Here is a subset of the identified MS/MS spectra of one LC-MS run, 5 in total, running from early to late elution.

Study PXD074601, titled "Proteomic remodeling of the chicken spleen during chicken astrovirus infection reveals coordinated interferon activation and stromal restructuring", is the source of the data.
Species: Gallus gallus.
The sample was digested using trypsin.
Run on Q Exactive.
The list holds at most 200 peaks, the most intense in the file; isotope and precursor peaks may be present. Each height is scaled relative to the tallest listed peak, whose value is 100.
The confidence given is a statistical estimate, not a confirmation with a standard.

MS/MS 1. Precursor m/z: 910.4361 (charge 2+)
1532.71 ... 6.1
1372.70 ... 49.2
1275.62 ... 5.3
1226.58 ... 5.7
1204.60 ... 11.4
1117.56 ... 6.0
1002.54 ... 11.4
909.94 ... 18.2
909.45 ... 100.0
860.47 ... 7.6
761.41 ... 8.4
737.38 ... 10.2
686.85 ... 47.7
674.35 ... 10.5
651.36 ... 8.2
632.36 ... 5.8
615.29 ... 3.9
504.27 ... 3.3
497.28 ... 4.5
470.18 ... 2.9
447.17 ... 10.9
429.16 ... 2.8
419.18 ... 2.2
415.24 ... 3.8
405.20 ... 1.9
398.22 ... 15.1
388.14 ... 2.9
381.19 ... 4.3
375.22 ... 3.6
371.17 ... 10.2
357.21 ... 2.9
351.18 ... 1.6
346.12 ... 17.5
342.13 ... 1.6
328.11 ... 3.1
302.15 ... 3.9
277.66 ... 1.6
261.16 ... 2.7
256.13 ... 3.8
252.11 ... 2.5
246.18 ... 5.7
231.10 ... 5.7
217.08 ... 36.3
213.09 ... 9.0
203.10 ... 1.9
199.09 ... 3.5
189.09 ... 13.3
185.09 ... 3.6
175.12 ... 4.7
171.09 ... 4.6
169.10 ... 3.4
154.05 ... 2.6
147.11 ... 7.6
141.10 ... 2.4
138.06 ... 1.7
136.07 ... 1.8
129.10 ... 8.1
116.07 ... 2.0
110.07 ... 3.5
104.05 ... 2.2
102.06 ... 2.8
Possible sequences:
  SEETPASDAAVEKEEVK isolated at M+1 (confident, 99%)
Explained intensity: 59%
Annotated peaks: 147.11 -> y1, 246.18 -> y2, 375.22 -> y3, 504.27 -> y4, 632.36 -> y5, 761.41 -> y6, 860.47 -> y7, 1002.54 -> y9, 1117.56 -> y10, 1204.60 -> y11, 1275.62 -> y12, 1372.70 -> y13, 686.85 -> y13(2+), 737.38 -> y14(2+), 217.08 -> b2, 346.12 -> b3, 447.17 -> b4, 129.10 -> y1-18, 357.21 -> y3-18, 328.11 -> b3-18, 429.16 -> b4-18, 189.09 -> a2, 419.18 -> a4, 909.94 -> p(2+), 141.10 -> int(PA-28), 169.10 -> int(PA), 203.10 -> int(ET-28), 213.09 -> int(ET-18), 231.10 -> int(ET), 256.13 -> int(PAS), 102.06 -> immonium E

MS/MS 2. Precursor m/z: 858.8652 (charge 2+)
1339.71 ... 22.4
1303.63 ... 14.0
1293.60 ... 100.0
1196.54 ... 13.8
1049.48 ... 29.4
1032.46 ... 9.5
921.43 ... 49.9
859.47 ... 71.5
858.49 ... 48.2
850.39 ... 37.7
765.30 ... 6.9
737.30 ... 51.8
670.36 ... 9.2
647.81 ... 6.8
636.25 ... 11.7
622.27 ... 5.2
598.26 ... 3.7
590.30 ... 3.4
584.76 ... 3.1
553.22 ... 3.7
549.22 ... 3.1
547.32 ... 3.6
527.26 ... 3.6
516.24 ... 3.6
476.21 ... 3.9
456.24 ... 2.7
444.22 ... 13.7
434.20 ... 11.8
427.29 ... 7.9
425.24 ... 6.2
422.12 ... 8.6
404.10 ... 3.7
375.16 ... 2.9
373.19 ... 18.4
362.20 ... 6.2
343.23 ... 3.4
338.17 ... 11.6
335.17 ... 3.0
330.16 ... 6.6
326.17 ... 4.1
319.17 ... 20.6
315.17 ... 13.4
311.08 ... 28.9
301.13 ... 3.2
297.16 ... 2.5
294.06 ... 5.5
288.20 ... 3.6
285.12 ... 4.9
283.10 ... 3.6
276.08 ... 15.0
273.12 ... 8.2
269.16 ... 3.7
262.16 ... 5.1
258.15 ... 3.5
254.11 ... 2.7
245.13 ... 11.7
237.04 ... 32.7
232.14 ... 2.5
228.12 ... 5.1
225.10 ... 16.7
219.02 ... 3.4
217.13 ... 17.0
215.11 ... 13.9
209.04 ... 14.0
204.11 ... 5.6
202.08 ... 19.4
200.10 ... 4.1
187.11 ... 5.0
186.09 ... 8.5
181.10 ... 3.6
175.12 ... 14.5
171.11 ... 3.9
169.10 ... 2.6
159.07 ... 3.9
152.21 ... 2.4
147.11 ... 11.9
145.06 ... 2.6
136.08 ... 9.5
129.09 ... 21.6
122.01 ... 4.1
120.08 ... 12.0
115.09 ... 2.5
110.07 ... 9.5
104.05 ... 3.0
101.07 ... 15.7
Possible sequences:
  C(+45.99)SGEPFQAITSDDSGR isolated at M+1 (probable, 90%)
Explained intensity: 51%
Annotated peaks: 175.12 -> y1, 232.14 -> y2, 319.17 -> y3, 434.20 -> y4, 549.22 -> y5, 636.25 -> y6, 737.30 -> y7, 850.39 -> y8, 921.43 -> y9, 1049.48 -> y10, 1196.54 -> y11, 1293.60 -> y12, 237.04 -> b2, 294.06 -> b3, 215.11 -> y2-17, 1032.46 -> y10-17, 516.24 -> y10-18(2+), 219.02 -> b2-18, 122.01 -> a1, 209.04 -> a2, 145.06 -> int(SG), 200.10 -> int(QA), 217.13 -> int(PF-28), 245.13 -> int(PF), 373.19 -> int(PFQ), 444.22 -> int(PFQA), 101.07 -> immonium Q, 120.08 -> immonium F

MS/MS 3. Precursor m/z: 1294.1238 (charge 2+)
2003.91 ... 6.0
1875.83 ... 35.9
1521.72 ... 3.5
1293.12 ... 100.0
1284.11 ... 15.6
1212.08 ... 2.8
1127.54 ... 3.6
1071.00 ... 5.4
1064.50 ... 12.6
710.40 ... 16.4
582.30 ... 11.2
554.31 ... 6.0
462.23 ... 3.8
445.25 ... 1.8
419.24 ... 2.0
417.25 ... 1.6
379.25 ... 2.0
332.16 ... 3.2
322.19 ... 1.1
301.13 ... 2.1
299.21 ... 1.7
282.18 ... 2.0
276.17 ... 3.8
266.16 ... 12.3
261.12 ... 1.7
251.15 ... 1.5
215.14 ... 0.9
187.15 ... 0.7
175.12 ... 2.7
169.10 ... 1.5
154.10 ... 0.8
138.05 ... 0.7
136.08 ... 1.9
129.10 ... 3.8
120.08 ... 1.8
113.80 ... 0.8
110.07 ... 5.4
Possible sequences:
  YPALHKPENQDIDWSSIEGETR isolated at M+2 (probable, 90%)
Explained intensity: 91%
Annotated peaks: 175.12 -> y1, 276.17 -> y2, 462.23 -> y4, 1064.50 -> y9, 1875.83 -> y16, 1071.00 -> y18(2+), 1127.54 -> y19(2+), 261.12 -> b2, 332.16 -> b3, 582.30 -> b5, 710.40 -> b6, 1521.72 -> b13, 554.31 -> a5, 1284.11 -> p-18(2+), 1293.12 -> p(2+), 169.10 -> int(PA), 251.15 -> int(LH), 266.16 -> int(HK), 282.18 -> int(PAL), 322.19 -> int(ALH), 379.25 -> int(LHK), 419.24 -> int(PALH), 110.07 -> immonium H, 136.08 -> immonium Y

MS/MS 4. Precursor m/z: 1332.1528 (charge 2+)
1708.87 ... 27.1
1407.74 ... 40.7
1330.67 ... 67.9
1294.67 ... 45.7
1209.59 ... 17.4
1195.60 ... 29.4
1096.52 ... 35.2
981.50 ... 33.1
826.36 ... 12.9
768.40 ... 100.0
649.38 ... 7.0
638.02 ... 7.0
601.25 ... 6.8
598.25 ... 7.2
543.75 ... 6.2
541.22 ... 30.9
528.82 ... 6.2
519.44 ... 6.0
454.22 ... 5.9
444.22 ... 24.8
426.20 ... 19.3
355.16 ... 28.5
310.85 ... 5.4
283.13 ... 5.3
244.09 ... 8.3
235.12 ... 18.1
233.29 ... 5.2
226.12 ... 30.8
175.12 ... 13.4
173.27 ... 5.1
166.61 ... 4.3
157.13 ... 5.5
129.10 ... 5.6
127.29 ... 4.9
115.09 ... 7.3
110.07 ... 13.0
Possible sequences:
  DQPQEADGIDSVIVVDNVPQVGPDR isolated at M+1 (probable, 90%)
Explained intensity: 68%
Annotated peaks: 175.12 -> y1, 444.22 -> y4, 768.40 -> y7, 981.50 -> y9, 1096.52 -> y10, 1195.60 -> y11, 1294.67 -> y12, 1407.74 -> y13, 1708.87 -> y16, 244.09 -> b2, 598.25 -> b5, 226.12 -> int(QP), 355.16 -> int(PQE), 426.20 -> int(PQEA), 541.22 -> int(PQEAD)

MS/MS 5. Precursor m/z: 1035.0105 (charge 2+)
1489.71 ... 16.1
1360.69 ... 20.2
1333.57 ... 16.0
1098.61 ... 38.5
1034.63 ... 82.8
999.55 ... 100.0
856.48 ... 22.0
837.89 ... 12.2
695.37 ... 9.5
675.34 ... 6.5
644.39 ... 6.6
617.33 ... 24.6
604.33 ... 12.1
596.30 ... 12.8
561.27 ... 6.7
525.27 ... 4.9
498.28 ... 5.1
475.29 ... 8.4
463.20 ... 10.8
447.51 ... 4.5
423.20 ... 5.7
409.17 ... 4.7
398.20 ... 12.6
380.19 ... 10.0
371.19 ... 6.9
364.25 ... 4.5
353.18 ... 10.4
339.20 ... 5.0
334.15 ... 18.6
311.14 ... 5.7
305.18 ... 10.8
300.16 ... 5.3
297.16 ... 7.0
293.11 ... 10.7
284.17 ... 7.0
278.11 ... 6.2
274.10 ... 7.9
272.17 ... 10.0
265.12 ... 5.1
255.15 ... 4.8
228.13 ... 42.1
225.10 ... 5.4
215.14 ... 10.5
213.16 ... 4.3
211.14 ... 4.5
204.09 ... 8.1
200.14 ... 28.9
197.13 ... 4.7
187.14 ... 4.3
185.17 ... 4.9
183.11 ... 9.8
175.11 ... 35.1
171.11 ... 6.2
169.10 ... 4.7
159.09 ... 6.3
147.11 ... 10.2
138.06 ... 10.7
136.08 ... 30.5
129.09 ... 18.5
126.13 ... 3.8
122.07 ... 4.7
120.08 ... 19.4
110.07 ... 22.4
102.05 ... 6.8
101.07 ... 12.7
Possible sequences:
  NLSTYEC(+45.99)IVPANIEAVSAK isolated at M+1 (confident, 99%)
Explained intensity: 43%
Annotated peaks: 147.11 -> y1, 305.18 -> y3, 475.29 -> y5, 604.33 -> y6, 999.55 -> y10, 1098.61 -> y11, 1360.69 -> y13, 228.13 -> b2, 297.16 -> b3-18, 398.20 -> b4-18, 561.27 -> b5-18, 200.14 -> a2, 169.10 -> int(PA), 171.11 -> int(AV), 185.17 -> int(IV-28), 197.13 -> int(VP), 213.16 -> int(IV), 293.11 -> int(YE), 300.16 -> int(EAV), 525.27 -> int(PANIE), 596.30 -> int(PANIEA), 136.08 -> immonium Y